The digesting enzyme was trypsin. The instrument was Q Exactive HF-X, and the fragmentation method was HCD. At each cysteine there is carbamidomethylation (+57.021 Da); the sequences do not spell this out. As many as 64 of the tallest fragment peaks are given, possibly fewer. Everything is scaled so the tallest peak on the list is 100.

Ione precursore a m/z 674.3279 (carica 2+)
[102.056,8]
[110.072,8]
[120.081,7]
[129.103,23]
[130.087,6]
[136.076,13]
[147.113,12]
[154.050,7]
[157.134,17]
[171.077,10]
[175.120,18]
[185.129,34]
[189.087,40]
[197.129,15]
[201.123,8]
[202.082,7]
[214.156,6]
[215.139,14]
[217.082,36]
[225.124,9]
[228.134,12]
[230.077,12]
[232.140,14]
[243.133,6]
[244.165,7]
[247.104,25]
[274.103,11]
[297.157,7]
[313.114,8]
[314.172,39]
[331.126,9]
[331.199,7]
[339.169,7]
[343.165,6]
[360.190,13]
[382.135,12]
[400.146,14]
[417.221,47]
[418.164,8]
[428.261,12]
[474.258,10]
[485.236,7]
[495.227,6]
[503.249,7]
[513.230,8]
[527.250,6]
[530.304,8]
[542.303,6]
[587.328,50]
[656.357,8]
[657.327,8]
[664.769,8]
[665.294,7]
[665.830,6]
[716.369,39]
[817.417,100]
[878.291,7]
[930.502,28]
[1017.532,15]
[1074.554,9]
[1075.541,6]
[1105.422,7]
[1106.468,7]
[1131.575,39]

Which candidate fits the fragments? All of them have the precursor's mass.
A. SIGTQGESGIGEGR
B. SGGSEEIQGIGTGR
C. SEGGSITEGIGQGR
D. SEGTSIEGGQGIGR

C

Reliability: 0.99
Marked peaks: [(102.056, "Imm-E"), (175.120, "y1"), (189.087, "a2"), (197.129, "internal IT-H2O"), (201.123, "internal SI"), (202.082, "internal GGS"), (215.139, "internal IT"), (217.082, "b2"), (228.134, "internal GIG"), (232.140, "y2"), (274.103, "b3"), (313.114, "b4-H2O"), (331.126, "b4"), (400.146, "b5-H2O"), (417.221, "y4"), (513.230, "b6-H2O"), (530.304, "y5"), (587.328, "y6"), (716.369, "y7"), (817.417, "y8"), (930.502, "y9"), (1017.532, "y10"), (1074.554, "y11"), (1131.575, "y12")]